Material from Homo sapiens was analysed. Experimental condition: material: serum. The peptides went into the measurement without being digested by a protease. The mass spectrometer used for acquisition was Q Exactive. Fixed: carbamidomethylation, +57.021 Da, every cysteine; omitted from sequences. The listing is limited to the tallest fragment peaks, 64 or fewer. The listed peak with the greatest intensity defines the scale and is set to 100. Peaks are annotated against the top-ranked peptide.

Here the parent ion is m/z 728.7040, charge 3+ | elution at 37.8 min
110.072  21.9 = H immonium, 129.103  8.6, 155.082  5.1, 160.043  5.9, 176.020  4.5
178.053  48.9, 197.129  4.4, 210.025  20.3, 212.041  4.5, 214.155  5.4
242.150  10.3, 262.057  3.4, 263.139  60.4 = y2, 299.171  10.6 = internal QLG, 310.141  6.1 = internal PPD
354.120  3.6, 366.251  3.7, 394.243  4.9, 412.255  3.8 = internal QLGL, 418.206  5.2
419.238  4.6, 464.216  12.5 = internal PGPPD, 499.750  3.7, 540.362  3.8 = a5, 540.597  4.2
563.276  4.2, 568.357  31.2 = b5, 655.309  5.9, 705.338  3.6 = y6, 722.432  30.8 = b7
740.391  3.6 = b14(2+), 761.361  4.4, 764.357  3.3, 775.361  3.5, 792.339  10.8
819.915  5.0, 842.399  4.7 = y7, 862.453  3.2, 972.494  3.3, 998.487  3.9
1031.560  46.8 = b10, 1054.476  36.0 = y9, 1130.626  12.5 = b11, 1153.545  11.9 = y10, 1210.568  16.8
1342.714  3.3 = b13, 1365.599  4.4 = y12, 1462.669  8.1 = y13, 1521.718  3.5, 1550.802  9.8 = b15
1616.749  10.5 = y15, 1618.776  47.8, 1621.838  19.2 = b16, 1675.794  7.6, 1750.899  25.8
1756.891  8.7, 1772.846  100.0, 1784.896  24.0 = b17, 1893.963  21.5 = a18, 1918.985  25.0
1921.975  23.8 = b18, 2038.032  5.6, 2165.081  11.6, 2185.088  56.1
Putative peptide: RQLGLPGPPDVPDHAAYHPF
Reliability: secure
Theoretical neutral mass: 2183.0912 Da; Matched intensity: 46%; Bonds covered: 11 of 19; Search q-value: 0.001; Source protein: Inter-alpha-trypsin inhibitor heavy chain H4 (ITIH4, Q14624); Position in protein: 668-687; Taxon: Homo sapiens; Neutral mass: 2183.090 Da; Residues whose order the peaks leave open: R1-L5, P6-G7, P9-D10, P12-D13, P19-F20